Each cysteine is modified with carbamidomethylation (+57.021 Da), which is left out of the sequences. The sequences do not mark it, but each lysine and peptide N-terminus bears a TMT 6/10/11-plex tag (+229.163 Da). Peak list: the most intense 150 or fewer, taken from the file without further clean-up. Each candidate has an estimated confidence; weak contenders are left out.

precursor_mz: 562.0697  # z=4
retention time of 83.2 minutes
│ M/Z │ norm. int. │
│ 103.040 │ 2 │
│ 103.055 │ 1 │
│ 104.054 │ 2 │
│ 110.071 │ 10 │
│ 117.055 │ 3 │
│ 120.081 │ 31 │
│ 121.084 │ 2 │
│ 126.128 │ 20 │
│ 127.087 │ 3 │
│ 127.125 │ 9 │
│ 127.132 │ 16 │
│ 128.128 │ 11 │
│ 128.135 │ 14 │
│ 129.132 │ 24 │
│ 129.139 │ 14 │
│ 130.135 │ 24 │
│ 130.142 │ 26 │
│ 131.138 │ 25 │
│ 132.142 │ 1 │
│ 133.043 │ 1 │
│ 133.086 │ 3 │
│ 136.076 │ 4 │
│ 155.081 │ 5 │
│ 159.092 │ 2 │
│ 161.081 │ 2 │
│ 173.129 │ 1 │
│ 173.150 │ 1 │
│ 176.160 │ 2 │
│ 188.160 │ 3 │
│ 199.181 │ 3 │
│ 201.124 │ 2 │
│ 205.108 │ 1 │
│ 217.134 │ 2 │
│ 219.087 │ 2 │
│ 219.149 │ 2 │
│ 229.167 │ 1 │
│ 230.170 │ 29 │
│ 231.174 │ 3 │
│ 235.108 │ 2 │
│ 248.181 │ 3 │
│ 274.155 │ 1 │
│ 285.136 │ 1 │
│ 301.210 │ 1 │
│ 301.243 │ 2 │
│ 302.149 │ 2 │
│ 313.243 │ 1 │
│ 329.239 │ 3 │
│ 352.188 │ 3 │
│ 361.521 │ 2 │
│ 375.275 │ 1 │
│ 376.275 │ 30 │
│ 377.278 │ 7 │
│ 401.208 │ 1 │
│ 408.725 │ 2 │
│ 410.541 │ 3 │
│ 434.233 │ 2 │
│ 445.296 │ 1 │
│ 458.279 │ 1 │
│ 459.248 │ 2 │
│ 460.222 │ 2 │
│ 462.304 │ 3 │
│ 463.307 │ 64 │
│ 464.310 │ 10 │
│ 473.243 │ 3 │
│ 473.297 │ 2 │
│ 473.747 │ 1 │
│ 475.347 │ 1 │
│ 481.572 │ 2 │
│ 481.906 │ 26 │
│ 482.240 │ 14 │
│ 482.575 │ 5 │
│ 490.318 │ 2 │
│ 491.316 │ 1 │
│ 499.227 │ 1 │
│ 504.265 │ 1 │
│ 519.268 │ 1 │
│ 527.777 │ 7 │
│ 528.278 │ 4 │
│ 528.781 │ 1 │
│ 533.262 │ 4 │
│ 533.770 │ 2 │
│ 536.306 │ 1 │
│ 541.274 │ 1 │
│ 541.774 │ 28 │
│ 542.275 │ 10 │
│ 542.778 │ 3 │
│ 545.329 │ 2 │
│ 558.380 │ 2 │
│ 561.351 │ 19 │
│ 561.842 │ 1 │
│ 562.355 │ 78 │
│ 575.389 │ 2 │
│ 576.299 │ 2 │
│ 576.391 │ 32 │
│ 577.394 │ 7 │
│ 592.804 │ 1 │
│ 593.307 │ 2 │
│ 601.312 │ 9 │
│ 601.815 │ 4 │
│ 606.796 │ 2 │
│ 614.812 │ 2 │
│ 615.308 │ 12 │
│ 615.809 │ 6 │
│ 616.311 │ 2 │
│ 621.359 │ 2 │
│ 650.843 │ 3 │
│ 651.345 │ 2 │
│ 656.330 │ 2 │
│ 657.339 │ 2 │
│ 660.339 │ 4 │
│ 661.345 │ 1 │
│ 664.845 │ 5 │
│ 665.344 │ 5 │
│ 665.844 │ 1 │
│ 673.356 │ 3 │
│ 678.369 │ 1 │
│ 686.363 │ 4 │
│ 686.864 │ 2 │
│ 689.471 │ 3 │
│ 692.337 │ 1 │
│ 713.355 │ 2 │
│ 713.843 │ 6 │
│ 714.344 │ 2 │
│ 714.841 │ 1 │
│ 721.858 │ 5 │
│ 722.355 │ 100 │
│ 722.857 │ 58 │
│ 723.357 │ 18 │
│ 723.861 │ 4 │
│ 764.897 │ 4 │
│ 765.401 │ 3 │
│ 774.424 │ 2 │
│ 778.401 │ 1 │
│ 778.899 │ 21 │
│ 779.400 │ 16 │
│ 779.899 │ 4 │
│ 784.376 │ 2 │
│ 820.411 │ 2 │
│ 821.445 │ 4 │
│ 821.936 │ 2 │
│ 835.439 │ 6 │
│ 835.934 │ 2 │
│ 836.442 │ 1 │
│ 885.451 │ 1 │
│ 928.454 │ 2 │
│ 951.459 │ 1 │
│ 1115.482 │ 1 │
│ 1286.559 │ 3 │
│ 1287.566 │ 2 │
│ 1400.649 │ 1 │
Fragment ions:
m/z 110.071: imm. H
m/z 120.081: imm. F
m/z 121.084: imm. F M+1
m/z 126.128: reporter
m/z 127.125: reporter
m/z 127.132: reporter
m/z 128.128: reporter
m/z 128.135: reporter
m/z 129.132: reporter
m/z 129.139: reporter
m/z 130.135: reporter
m/z 130.142: reporter
m/z 131.138: reporter
m/z 132.142: reporter M+1
m/z 173.129: int(LS-28)
m/z 201.124: int(LS)
m/z 230.170: whole tag
m/z 231.174: whole tag M+1
m/z 285.136: int(HF)
m/z 301.243: a1
m/z 329.239: b1
m/z 361.521: b7^3+
m/z 376.275: y1
m/z 377.278: y1 M+1
m/z 408.725: b5^2+
m/z 410.541: b8^3+
m/z 445.296: y2-18
m/z 458.279: b2
m/z 463.307: y2
m/z 464.310: y2 M+1
m/z 473.243: b6^2+
m/z 473.747: b6^2+ M+1
m/z 481.906: b10^3+
m/z 482.240: b10^3+ M+1
m/z 482.575: b10^3+ M+2
m/z 499.227: int(HFVD)
m/z 533.262: b7-17^2+
m/z 541.774: b7^2+
m/z 542.275: b7^2+ M+1
m/z 542.778: b7^2+ M+2
m/z 558.380: y3-18
m/z 576.391: y3
m/z 577.394: y3 M+1
m/z 606.796: b8-17^2+
m/z 615.308: b8^2+
m/z 615.809: b8^2+ M+1
m/z 616.311: b8^2+ M+2
m/z 656.330: b9-17^2+
m/z 660.339: b4
m/z 661.345: b4 M+1
m/z 664.845: b9^2+
m/z 665.344: b9^2+ M+1
m/z 665.844: b9^2+ M+2
m/z 689.471: y4
m/z 713.355: b10-18^2+
m/z 713.843: b10-17^2+
m/z 714.344: b10-17^2+ M+1
m/z 714.841: b10-17^2+ M+2
m/z 722.355: b10^2+
m/z 722.857: b10^2+ M+1
m/z 723.357: b10^2+ M+2
m/z 723.861: b10^2+ M+3
m/z 778.899: b11^2+
m/z 779.400: b11^2+ M+1
m/z 779.899: b11^2+ M+2
m/z 835.439: b12^2+
m/z 835.934: b12^2+ M+1
m/z 836.442: b12^2+ M+2
m/z 928.454: b6-17
Candidates, best first:
- VESDREHFVDLLLSK, probability 99%
PTMs: only the fixed ones
Formula: C95[13C]8H167N23[15N]2O30
Error: -1.0 ppm
Matched intensity: 75%
Cleavages seen: 13 of 14
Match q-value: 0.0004
Measured neutral mass: 2244.250 Da
Stretches of unproven order: S3-D4

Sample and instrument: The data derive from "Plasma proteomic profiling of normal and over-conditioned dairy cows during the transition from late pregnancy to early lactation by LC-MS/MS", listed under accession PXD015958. Organism: Bos taurus. Recorded for this sample: strain: Holstein; material: blood plasma. For digestion, trypsin was used. Spectra were acquired on Q Exactive Plus.